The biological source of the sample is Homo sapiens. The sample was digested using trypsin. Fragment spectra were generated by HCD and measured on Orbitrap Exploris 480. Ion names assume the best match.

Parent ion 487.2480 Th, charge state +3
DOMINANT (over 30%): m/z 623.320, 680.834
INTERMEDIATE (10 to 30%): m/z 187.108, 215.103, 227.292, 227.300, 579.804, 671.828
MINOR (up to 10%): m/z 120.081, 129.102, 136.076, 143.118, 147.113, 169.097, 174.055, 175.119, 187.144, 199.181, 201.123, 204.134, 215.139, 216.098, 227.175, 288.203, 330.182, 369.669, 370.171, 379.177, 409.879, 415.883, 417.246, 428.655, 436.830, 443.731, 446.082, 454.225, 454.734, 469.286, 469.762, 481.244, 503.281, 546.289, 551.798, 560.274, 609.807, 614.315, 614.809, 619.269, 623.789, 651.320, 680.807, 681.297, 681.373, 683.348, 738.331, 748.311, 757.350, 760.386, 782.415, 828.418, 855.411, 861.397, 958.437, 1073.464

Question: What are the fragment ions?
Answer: 175.119: y1 +R, 288.203: y2 +L, 417.246: y3 +E, 546.289: y4 +E, 683.348: y5 +H, 782.415: y6 +V, 469.762: y7^2 +R, 579.804: y9^2 +GY, 623.320: y10^2 +S, 415.883: y10^3, 680.834: y11^2 +D, 454.225: y11^3, 215.103: b2 +VD, 614.315: y10-H2O^2, 614.809: y10-NH3^2, 671.828: y11-H2O^2, 187.108: a2, 481.244: precursor-H2O^3, 136.076: Y immonium

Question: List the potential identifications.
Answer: VDSGYRVHEELR
ID confidence: firm